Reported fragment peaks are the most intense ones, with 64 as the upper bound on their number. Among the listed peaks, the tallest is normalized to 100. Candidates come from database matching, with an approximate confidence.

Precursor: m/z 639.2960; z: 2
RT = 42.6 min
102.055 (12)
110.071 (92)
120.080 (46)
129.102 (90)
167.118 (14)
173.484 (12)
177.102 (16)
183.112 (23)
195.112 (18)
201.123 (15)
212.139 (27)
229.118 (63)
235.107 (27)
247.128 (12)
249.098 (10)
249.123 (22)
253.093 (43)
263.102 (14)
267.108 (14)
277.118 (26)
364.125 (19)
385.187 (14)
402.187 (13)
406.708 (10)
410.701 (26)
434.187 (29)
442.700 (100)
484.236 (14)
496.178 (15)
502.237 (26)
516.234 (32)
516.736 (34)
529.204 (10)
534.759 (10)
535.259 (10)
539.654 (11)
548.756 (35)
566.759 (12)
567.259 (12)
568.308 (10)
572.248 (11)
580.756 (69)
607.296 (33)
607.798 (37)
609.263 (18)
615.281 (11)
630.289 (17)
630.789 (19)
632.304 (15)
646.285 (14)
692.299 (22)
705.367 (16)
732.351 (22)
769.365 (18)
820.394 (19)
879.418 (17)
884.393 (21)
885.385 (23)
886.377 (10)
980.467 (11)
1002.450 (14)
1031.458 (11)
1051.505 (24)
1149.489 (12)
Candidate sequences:
1) KM(+15.99)LNEHDFEV	0.99
Theoretical neutral mass: 1276.5758 Da
Precursor mass error: +1.3 ppm
Explained intensity: 64%
Bonds covered: 7 of 9
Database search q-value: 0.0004
Protein: Breast cancer type 1 susceptibility protein (BRCA1, P38398)
Position in protein: 1727-1736
Measured neutral mass: 1276.577 Da
Annotated peaks:
247.128,y2+
646.285,y5+
1002.450,y8+
1149.489,y9+
632.304,b5+
769.365,b6+
385.187,b6++
884.393,b7+
442.700,b7++
1031.458,b8+
516.234,b8++
580.756,b9++
229.118,y2-H2O+
212.139,b2-CH4SO+
568.308,b5-CH4SO+
615.281,b5-NH3+
705.367,b6-CH4SO+
820.394,b7-CH4SO+
434.187,b7-NH3++
607.296,p-CH4SO++
630.289,p-H2O++
235.107,internal DF-CO
249.098,internal EH-H2O
249.123,internal FE-CO
253.093,internal HD
263.102,internal DF
267.108,internal EH
277.118,internal FE
496.178,internal NEHD
529.204,internal EHDF
102.055,imm. E
110.071,imm. H
120.080,imm. F
516.736,b8++ isotope
607.798,p-CH4SO++ isotope
630.789,p-H2O++ isotope

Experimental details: Species sampled: Homo sapiens. No protease step here; the peptides were measured undigested. Spectra were acquired by HCD fragmentation; the instrument was Orbitrap Fusion.